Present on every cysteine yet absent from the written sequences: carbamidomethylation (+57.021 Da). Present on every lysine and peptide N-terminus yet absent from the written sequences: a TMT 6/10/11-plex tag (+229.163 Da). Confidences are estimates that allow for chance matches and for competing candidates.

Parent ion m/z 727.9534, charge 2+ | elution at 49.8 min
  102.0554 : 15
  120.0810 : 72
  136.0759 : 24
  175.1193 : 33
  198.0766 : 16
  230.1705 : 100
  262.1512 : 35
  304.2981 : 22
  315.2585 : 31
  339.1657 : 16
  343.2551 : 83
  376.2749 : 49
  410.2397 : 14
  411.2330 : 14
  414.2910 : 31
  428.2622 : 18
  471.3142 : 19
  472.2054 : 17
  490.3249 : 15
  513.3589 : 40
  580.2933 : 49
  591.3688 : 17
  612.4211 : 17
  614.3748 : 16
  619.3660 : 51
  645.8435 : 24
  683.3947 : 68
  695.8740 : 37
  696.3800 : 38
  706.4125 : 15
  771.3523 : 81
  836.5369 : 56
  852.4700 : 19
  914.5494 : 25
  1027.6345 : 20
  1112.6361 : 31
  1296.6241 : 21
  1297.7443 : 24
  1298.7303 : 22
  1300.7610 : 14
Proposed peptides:
1) LFEPVVIPVGR	99%
Formula: C67[13C]4H116N15[15N]O16; Calculated mass: 1453.8860 Da; Precursor mass error: +4.3 ppm; Intensity explained: 42%; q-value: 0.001; Protein: Neutrophil cytosol factor 2 (Ncf2, R4I3Z7); Location: 171-181; Precursor neutral mass: 1453.892 Da; Residues the ladder does not order: P4-V6, P8-G10
Annotation: 175.1193 = y1, 428.2622 = y4, 836.5369 = y8, 343.2551 = b1, 490.3249 = b2, 619.3660 = b3, 914.5494 = b6, 1027.6345 = b7, 411.2330 = y4-NH3, 315.2585 = a1, 591.3688 = a3, 102.0554 = imm(E), 120.0810 = imm(F), 230.1705 = whole tag

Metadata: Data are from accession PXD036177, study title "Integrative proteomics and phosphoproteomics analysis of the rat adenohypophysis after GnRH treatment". Species sampled: Rattus norvegicus. The peptides result from digestion with trypsin. The fragmentation method was HCD, and the measurements were made on Q Exactive HF.